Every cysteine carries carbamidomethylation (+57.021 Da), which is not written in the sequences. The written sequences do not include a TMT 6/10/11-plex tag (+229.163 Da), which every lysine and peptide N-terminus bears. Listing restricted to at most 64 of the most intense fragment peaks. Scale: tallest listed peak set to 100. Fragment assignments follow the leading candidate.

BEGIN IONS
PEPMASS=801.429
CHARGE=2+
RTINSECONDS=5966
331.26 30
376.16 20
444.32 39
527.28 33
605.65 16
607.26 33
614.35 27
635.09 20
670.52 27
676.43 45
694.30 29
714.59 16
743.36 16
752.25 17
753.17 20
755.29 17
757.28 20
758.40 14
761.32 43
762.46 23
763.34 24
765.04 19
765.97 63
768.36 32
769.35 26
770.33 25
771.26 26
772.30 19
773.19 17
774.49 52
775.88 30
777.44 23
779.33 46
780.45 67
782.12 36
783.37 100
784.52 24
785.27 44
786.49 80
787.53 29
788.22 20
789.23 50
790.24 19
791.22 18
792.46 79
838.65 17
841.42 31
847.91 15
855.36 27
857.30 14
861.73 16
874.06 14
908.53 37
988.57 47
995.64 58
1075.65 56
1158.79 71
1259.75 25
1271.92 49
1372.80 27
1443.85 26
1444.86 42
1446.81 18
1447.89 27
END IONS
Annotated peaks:
527.28,y5
614.35,y6 +S
761.32,y7 +F
908.53,y8 +F
995.64,y9 +S
1158.79,y10 +Y
1271.92,y11 +L
331.26,b1 +T
444.32,b2 +L
607.26,b3 +Y
694.30,b4 +S
841.42,b5 +F
988.57,b6 +F
1075.65,b7 +S
1259.75,b9 +PS
743.36,y7-H2O
676.43,b4-H2O
792.46,precursor-H2O 2+
762.46,y7 M+1
Likeliest peptide: TLYSFFSPSPAR, probability 99%
Modified residues: only the fixed ones | Calculated monoisotopic mass: 1600.8452 Da | Explained intensity: 37% | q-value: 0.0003 | Source protein: Uracil-DNA glycosylase (UNG, P13051) | Taxon: Homo sapiens | Order not shown by the fragments: P8-S9, P10-R12

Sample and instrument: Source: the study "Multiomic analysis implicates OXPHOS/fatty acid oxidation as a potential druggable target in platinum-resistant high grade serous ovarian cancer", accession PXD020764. The sample material stems from Homo sapiens. Cell lysates digested, acetyl-lysine peptides enriched with an antibody, TMT-10plex labelled with a pooled bridge channel, analysed by LC-MS/MS on an Orbitrap Fusion. Recorded for this sample: material: cells; health: high grade serous ovarian cancer; extract: acetyl-lysine peptide enrichment (acetylome); multiplexed conditions: cell line pairs (platinum-sensitive and resistant), carboplatin 8 h, 24 h or vehicle, plus bridge channel. Cleavage enzyme: trypsin. These are CID spectra acquired on Orbitrap Fusion. Fragment tolerance: 0.5 m/z.